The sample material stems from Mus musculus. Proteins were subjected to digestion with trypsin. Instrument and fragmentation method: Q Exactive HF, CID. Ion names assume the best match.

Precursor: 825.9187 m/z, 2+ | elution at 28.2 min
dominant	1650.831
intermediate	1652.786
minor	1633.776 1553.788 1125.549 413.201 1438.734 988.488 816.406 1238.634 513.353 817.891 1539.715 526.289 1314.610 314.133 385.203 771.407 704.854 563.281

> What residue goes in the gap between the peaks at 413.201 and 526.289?
The observed gap, 113.088, agrees with the residue mass of leucine or isoleucine (L/I), 113.084.

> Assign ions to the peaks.
513.353	y4
988.488	y8
1125.549	y9 +H
563.281	y9++
1238.634	y10 +I
1438.734	y12 +TV
1553.788	y13 +D
314.133	b3 +PDT
413.201	b4 +V
526.289	b5 +I
1650.831	prec

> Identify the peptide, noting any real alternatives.
1. PDTVIHC(cam)EGEPIKR (confidence 99%)

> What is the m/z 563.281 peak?
m/z 563.281 is assigned as y9++, that is, the last 9 residues (HCEGEPIKR), charge 2+.

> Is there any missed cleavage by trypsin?
1 left uncut: after K13.